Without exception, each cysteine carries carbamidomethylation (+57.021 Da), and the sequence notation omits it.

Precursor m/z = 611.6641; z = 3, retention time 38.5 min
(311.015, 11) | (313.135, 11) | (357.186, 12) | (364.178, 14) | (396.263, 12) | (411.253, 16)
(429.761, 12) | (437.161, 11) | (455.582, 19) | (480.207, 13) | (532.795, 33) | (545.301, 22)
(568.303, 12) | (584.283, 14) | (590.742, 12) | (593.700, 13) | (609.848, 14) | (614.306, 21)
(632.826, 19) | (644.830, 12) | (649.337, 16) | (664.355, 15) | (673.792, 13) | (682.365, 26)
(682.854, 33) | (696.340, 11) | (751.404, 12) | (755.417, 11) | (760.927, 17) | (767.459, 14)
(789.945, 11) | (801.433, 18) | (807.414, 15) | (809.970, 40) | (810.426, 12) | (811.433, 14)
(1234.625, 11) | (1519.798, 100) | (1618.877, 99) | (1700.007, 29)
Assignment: TIVGVVEACHSLGVVHR [90%]
PTMs: only the fixed ones | Formula: C79H133N25O23S | Mass error: -1.2 ppm | Explained intensity: 38% | Cleavages seen: 7 of 16 | Residues the ladder does not order: T1-I2, G4-V5, A8-H10, S11-V14, V15-R17
Peaks accounted for: 411.253 (y3 +VHR); 767.459 (y7); 568.303 (y10 2+ +ACH); 632.826 (y11 2+ +E); 682.365 (y12 2+ +V); 1519.798 (y14 +GV); 1618.877 (y15 +V); 751.404 (y14-H2O 2+); 801.433 (y15-NH3 2+)

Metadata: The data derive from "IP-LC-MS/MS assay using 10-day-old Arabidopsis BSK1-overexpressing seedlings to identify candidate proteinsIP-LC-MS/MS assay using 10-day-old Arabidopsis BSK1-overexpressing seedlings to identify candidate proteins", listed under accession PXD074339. The biological material was derived from Arabidopsis thaliana. Sample conditions: material: seedlings; time: 10 days; extract: anti-GFP immunoprecipitation. The proteins had been digested by trypsin. The instrument was timsTOF Pro, and the fragmentation method was CID.